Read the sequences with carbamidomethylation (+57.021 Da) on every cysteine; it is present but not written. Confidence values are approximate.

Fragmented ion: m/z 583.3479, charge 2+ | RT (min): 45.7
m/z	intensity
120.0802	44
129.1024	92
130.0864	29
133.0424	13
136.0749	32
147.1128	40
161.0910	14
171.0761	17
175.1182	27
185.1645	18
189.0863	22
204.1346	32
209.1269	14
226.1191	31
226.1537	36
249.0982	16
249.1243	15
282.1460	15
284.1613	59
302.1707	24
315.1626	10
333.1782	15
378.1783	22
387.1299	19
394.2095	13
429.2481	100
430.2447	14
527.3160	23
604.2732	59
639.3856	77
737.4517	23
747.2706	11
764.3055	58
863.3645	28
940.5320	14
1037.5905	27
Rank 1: KPTTVPLPQGK (confidence 99%)
Elemental formula: C53H92N14O15
Calculated monoisotopic mass: 1164.6867 Da
Error: -4.6 ppm
Matched intensity: 54%
Bonds covered: 6 of 10
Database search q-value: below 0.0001
Precursor neutral mass: 1164.681 Da
Fragment ions:
129.1024: y1-H2O
130.0864: y1-NH3
147.1128: y1
204.1346: y2
209.1269: b2-NH3
226.1537: b2
284.1613: internal TTV-H2O
302.1707: internal TTV
315.1626: y3-NH3
429.2481: y4
527.3160: b5
639.3856: y6
737.4517: b7
940.5320: y9
1037.5905: y10

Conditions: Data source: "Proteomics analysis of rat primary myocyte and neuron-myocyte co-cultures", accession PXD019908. Sample: Rattus norvegicus. enzyme=trypsin. Data were collected on Q Exactive.